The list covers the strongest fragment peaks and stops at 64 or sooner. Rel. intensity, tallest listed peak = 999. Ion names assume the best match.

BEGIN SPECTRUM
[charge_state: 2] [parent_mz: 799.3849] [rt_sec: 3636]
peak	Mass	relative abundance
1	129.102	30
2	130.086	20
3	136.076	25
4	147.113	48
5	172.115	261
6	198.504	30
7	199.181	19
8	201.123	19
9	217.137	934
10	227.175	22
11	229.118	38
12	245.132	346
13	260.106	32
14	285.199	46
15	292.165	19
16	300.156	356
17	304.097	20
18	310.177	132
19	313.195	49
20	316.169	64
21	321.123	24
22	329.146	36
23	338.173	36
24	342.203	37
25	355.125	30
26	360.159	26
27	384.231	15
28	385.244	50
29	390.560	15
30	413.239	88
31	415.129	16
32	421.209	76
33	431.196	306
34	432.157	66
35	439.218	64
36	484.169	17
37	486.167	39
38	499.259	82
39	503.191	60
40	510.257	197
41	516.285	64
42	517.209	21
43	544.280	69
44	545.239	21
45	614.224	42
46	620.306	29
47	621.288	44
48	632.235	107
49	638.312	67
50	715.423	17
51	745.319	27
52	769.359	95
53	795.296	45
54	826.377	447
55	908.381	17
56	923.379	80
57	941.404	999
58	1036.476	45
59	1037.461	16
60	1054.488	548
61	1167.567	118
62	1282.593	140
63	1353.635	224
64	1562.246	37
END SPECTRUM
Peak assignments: 147.113 -> y1+ +K, 310.177 -> y2+ +Y, 439.218 -> y3+ +E, 510.257 -> y4+ +A, 638.312 -> y5+ +Q, 769.359 -> y6+ +M, 826.377 -> y7+ +G, 941.404 -> y8+ +N[Deamidated], 1054.488 -> y9+ +L, 1167.567 -> y10+ +L, 1282.593 -> y11+ +D, 1353.635 -> y12+ +A, 245.132 -> b2+ +MI, 316.169 -> b3+ +A, 431.196 -> b4+ +D, 544.280 -> b5+ +L, 129.102 -> y1-H2O+, 130.086 -> y1-NH3+, 292.165 -> y2-H2O+, 421.209 -> y3-H2O+, 620.306 -> y5-H2O+, 621.288 -> y5-NH3+, 1036.476 -> y9-H2O+, 1037.461 -> y9-NH3+, 217.137 -> a2+, 516.285 -> a5+, 199.181 -> int(LL-CO), 201.123 -> int(DL-CO), 227.175 -> int(LL), 229.118 -> int(DL), 260.106 -> int(MQ), 300.156 -> int(IAD), 304.097 -> int(N[Deamidated]GM), 329.146 -> int(QAE), 342.203 -> int(DLL), 413.239 -> int(IADL), 432.157 -> int(N[Deamidated]GMQ), 136.076 -> Y immonium
Top hit: MIADLLN[Deamidated]GMQAEYK, confident, 99%
Modified residues: deamidation on N7
Bond coverage: 12 of 13
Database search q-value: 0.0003
Observed mass: 1596.755 Da

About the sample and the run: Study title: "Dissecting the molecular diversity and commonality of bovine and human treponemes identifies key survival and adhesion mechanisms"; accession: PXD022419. Sample details: organism: Treponema phagedenis; material: cell pellet. Proteins were cut into peptides with trypsin. The mass spectrometer used for acquisition was Q Exactive.